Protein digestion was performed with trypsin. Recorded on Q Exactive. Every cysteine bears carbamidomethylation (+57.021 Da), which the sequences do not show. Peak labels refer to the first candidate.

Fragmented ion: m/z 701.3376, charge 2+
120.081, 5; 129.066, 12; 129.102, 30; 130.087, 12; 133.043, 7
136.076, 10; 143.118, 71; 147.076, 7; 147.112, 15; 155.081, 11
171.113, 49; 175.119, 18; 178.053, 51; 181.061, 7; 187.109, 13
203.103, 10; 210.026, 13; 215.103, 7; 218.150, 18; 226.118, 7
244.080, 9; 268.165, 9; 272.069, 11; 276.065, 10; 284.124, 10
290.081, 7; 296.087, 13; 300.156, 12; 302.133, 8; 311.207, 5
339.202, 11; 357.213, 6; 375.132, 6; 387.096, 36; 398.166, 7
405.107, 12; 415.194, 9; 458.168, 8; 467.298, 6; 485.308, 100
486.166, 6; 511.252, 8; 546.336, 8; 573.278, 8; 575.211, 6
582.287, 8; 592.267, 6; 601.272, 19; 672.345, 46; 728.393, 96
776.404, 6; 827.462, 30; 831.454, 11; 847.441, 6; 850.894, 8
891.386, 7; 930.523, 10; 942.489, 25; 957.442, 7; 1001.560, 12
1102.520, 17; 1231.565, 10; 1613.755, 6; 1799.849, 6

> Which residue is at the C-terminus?
Residue: lysine (K).

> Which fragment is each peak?
mz,ion
147.112,y1
218.150,y2
485.308,y5
728.393,y8
827.462,y9
942.489,y10
1102.520,y11
1231.565,y12
171.113,b2
300.156,b3
575.211,b5
129.102,y1-18
130.087,y1-17
143.118,a2
155.081,int. PG
187.109,int. DV-28
215.103,int. DV
268.165,int. PGL
272.069,int. EC-18
276.065,int. CD
284.124,int. GEP
290.081,int. EC
339.202,int. PGLA
375.132,int. CDV
387.096,int. ECD-18
405.107,int. ECD
133.043,imm C(cam)

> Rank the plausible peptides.
AVECDVGGEPGLAK
Est. probability: 99%
Other candidates: none found

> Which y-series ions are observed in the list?
y1, y2, y5, y8, y9, y10, y11 and y12.